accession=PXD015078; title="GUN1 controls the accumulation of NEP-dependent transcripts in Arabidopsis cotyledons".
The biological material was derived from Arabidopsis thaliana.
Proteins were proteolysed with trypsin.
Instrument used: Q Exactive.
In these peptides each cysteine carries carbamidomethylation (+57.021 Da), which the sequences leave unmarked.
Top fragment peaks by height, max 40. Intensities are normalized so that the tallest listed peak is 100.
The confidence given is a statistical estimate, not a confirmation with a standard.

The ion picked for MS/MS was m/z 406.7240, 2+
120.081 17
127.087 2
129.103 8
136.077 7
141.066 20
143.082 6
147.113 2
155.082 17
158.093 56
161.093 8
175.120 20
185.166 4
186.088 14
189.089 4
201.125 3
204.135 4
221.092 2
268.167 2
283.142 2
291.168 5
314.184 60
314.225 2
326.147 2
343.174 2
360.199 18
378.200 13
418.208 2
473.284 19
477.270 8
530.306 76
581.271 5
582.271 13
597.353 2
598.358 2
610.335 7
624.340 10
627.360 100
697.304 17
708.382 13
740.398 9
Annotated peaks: y1 +R at 175.120; y3 +GQ at 360.199; y4 +L at 473.284; y5 +G at 530.306; y6 +P at 627.360; y6^2 at 314.184; b2 +NA at 186.088; b3 +P at 283.142; y3-17 at 343.174; y6-17 at 610.335; a2 at 158.093; internal PG-28 at 127.087; internal PG at 155.082; internal PGL at 268.167
Matches:
1) NAPGLGQR - confident, 99%
PTMs: none | Formula: C33H57N13O11 | Mass error: +4.2 ppm | Intensity explained: 68% | Backbone bonds with an ion: 5 of 7 | Measured neutral mass: 811.433 Da